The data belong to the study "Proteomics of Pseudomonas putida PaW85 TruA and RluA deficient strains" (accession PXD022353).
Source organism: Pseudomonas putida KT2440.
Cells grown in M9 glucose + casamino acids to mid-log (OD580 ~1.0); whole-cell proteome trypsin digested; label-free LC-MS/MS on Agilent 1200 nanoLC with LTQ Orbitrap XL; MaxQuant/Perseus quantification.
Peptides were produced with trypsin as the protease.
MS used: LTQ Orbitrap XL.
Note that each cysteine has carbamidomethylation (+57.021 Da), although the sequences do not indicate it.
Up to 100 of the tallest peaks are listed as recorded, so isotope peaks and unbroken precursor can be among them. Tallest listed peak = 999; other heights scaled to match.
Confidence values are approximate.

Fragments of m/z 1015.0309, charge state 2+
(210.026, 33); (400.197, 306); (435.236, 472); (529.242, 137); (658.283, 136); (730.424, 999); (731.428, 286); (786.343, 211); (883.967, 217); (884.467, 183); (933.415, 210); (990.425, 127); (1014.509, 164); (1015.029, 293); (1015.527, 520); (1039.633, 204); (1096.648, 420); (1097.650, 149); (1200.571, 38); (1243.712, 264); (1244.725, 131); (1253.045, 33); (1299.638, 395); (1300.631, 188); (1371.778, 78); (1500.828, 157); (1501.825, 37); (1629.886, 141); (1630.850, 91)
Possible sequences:
  VYHEEQFGPLVPVVPYR (near certain)
Chemical formula: C97H141N23O25
Mass error: +0.2 ppm
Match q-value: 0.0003
Protein match: Glyceraldehyde-3-phosphate dehydrogenase (PP_3443, Q88HB7)
Species: Pseudomonas putida
Fragment assignments: y3 +PYR (435.236) | y6 +PVV (730.424) | y9 +PLV (1039.633) | y10 +G (1096.648) | y11 +F (1243.712) | y12 +Q (1371.778) | y13 +E (1500.828) | y15++ +HE (883.967) | b3 +VYH (400.197) | b4 +E (529.242) | b5 +E (658.283) | b6 +Q (786.343) | b7 +F (933.415) | b8 +G (990.425) | b10 +PL (1200.571) | b11 +V (1299.638) | precursor++ (1015.029) | y6 13C (731.428) | y15++ 13C (884.467) | precursor++ 13C (1015.527) | y10 13C (1097.650) | y11 13C (1244.725) | b11 13C (1300.631) | y13 13C (1501.825)